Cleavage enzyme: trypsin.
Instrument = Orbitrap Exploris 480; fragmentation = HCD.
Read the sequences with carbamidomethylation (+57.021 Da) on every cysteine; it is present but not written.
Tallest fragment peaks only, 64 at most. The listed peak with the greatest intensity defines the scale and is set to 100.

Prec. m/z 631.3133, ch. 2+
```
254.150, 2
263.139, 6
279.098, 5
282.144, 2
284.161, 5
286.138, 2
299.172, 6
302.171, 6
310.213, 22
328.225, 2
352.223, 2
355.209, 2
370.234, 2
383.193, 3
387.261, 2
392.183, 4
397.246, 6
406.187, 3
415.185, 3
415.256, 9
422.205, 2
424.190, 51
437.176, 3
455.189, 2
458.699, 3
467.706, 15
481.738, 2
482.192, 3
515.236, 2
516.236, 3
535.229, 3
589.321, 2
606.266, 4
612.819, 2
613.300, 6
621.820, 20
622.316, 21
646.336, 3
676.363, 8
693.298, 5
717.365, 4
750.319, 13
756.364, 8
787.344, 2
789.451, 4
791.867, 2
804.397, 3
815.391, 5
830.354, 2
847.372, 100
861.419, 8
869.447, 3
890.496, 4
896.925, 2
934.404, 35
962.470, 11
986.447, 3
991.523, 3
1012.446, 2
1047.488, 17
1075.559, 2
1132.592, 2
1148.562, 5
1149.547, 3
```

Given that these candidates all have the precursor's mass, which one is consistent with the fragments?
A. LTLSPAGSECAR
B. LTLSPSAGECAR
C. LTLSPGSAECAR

C - LTLSPGSAECAR. The matched b and y ions number 10 for A, 10 for B and 12 for C.

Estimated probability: 0.99
Labelled peaks: 284.161 (internal TLS-H2O) | 302.171 (internal TLS) | 310.213 (b3-H2O) | 328.225 (b3) | 387.261 (a4) | 397.246 (b4-H2O) | 406.187 (y3) | 415.185 (y8-H2O²⁺) | 415.256 (b4) | 424.190 (y8²⁺) | 458.699 (y9-H2O²⁺) | 467.706 (y9²⁺) | 535.229 (y4) | 606.266 (y5) | 693.298 (y6) | 750.319 (y7) | 847.372 (y8) | 934.404 (y9) | 1047.488 (y10)